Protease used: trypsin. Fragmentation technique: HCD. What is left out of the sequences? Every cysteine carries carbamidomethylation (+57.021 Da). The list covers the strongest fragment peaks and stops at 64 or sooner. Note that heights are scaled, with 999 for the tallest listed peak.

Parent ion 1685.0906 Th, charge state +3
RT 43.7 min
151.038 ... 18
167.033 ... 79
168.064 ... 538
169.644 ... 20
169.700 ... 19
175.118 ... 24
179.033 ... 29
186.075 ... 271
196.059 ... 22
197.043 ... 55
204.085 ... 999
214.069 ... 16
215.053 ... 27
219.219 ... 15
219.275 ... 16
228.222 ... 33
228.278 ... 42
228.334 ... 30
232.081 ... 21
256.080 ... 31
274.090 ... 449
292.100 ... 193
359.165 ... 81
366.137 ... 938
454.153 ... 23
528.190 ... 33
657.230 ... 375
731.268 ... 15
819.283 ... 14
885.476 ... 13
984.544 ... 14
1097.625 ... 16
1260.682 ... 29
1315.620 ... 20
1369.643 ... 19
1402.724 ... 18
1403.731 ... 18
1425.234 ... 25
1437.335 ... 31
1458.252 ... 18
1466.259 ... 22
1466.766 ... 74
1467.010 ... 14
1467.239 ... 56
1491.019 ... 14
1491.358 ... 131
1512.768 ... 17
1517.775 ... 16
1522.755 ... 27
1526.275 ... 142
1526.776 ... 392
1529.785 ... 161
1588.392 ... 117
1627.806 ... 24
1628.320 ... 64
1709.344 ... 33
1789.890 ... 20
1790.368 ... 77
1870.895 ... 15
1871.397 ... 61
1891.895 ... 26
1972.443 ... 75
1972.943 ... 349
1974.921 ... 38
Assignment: RSDSVILNVLYGPDAPTISPLN[+2204.7724]TSYR (confidence 90%)
PTMs: an N-glycan of composition HexNAc4Hex5NeuAc2 on N22 | Chemical formula: C210H338N40O102 | Precursor mass error: +0.2 ppm | Neutral mass: 5052.250 Da | Stretches of unproven order: R1-D3, S4-N8, G12-D14, A15-Y25
What each peak is:
168.064 → HexNAc-2H2O
175.118 → y1
186.075 → HexNAc-H2O
204.085 → HexNAc
274.090 → NeuAc-H2O
292.100 → NeuAc
359.165 → b3
366.137 → HexHexNAc
528.190 → Hex2HexNAc
657.230 → HexHexNAcNeuAc
885.476 → b8
984.544 → b9
1097.625 → b10
1260.682 → b11
1512.768 → b14-NH3
1526.275 → Y1^2
1526.776 → Y1^2 isotope
1529.785 → b14
1627.806 → Y2^2
1628.320 → Y2^2 isotope
1870.895 → Y5^2
1871.397 → Y5^2 isotope